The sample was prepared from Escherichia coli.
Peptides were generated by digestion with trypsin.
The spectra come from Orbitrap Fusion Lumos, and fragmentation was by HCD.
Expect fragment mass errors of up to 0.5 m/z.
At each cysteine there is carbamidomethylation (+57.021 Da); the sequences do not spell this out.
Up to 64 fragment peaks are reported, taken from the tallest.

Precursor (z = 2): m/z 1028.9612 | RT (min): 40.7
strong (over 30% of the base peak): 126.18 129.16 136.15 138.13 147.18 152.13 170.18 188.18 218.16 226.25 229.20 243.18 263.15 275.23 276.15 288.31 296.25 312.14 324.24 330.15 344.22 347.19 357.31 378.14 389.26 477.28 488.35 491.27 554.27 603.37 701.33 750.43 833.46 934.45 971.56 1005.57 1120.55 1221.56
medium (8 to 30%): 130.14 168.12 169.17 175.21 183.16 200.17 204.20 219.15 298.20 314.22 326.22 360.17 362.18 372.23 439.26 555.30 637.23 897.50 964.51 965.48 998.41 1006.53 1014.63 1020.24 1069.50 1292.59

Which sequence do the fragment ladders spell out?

The precursor ion (m/z 1028.9612, charge 2+) has a neutral mass of 2055.908 Da.

y ions read from the C-terminal end; the starting point is water plus a proton (19.018):
y1 147.18: +128.16 = K/Q
y2 275.23: +128.05 = K/Q
y3 389.26: +114.03 = N
y4 488.35: +99.09 = V
y5 603.37: +115.02 = D
y6 750.43: +147.06 = F
y7 897.50: +147.07 = a gap consistent with F, or M(+15.99)
y8 998.41: +100.91 = T
y9 1069.50: +71.09 = A
Gap from the last y ion to MH+: 987.42 = an unresolved gap

b ladder, read from the N-terminal end, beginning with a proton (1.007):
b 324.24: +323.23 = maybe C(+57.02) + Y, or H + W; order not shown
b 439.26: +115.02 = D
b 554.27: +115.01 = D
b 701.33: +147.06 = a gap consistent with F, or M(+15.99)

Joining the ladders at b 701.33 and y 1069.50: 287.09 = maybe M + R, or T + W; order not shown

Together the steps give [323.23]DD[147.06][287.09]AT[147.07]FDVN(K/Q)(K/Q), with each open stretch written as its mass.

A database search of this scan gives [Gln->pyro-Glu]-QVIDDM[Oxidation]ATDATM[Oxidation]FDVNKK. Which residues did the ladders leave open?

The gap of 323.23 is [Gln->pyro-Glu]-QVI, calculated 323.185.
The gap of 147.06 is M[Oxidation], calculated 147.035.
The gap of 287.09 is ATD, calculated 287.112.
The gap of 147.07 is M[Oxidation], calculated 147.035.
The peptide's calculated mass is 2055.913 Da.

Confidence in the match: very strong
Ion assignments: y(1)-H2O 129.16 | b(5) 554.27 | y(3) 389.26 | y(4) 488.35 | b(3) 324.24 | y(5) 603.37 | y(1) 147.18 | b(6) 701.33 | y(6) 750.43 | a(3) 296.25 | y(2) 275.23 | y(3)-NH3 372.23 | a(2) 183.16 | prec-H2O^2+ 1020.24 | y(8) 998.41 | b(5) M+1 555.30 | y(9) 1069.50 | y(7) 897.50 | y(17)-H2O^2+ 964.51 | b(4) 439.26